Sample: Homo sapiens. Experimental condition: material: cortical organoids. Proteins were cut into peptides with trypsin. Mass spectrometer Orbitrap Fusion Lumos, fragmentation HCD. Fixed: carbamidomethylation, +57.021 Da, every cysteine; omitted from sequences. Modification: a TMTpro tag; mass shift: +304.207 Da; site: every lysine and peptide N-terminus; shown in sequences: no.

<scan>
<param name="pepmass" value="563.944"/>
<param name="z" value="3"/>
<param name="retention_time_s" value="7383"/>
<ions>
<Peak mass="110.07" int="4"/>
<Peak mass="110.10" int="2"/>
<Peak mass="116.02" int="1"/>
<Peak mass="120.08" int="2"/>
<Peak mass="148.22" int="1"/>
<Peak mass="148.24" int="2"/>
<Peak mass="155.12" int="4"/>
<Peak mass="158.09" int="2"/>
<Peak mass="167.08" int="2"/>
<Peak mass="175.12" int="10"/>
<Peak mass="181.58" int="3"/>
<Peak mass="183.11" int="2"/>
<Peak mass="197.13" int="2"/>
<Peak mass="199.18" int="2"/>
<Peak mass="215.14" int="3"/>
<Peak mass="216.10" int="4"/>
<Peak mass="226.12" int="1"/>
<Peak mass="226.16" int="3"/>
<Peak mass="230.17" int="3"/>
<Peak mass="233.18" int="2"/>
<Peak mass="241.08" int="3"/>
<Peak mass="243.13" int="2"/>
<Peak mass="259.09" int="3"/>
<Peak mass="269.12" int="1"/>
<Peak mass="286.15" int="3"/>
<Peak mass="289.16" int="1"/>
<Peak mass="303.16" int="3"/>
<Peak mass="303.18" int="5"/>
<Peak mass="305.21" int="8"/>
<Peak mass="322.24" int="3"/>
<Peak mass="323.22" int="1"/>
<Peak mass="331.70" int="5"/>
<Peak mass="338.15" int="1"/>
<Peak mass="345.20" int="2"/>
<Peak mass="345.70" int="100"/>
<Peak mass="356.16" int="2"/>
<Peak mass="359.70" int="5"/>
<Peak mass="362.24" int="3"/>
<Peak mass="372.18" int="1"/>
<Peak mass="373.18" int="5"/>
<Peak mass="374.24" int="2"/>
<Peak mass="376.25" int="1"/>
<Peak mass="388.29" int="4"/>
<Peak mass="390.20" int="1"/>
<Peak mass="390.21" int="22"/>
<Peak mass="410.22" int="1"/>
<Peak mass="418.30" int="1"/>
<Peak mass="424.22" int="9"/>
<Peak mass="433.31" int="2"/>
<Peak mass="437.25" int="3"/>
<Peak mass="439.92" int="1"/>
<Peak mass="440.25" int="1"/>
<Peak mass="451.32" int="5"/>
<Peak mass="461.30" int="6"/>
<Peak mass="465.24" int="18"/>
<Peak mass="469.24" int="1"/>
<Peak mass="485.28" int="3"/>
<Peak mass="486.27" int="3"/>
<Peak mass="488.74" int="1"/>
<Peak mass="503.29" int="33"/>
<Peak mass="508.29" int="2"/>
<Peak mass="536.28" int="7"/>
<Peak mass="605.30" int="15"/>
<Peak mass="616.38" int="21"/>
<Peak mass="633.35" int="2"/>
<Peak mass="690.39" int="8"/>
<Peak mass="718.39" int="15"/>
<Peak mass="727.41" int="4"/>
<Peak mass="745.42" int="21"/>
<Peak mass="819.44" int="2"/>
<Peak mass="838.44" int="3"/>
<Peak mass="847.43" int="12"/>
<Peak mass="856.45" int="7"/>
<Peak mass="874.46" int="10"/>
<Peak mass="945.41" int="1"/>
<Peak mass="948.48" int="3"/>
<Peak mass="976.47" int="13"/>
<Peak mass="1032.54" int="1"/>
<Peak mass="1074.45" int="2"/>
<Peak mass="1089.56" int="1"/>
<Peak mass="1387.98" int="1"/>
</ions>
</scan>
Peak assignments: 175.12 -> y1 +R | 303.18 -> y2 +Q | 390.21 -> y3 +S | 503.29 -> y4 +L | 616.38 -> y5 +I | 745.42 -> y6 +E | 874.46 -> y7 +E | 465.24 -> b1 +C | 536.28 -> b2 +A | 945.41 -> b5 +S[Phospho]LE | 1074.45 -> b6 +E | 158.09 -> y1-NH3 | 286.15 -> y2-NH3 | 373.18 -> y3-NH3 | 485.28 -> y4-H2O | 486.27 -> y4-NH3 | 727.41 -> y6-H2O | 856.45 -> y7-H2O | 605.30 -> b3-H3PO4 | 718.39 -> b4-H3PO4 | 847.43 -> b5-H3PO4 | 976.47 -> b6-H3PO4 | 1089.56 -> b7-H3PO4 | 437.25 -> a1 | 508.29 -> a2 | 215.14 -> int(LE-CO) | 216.10 -> int(SQ) | 241.08 -> int(EE-H2O) | 243.13 -> int(LE) | 259.09 -> int(EE) | 372.18 -> int(LEE) | 305.21 -> whole tag
ID: CAS[Phospho]LEEILSQR, 99%
Theoretical neutral mass: 1688.8129 Da | Share of listed intensity explained: 54% | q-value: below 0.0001 | From protein: Pleckstrin homology domain-containing family O member 1 (PLEKHO1, Q53GL0) | Residues: 269-279 | Organism: Homo sapiens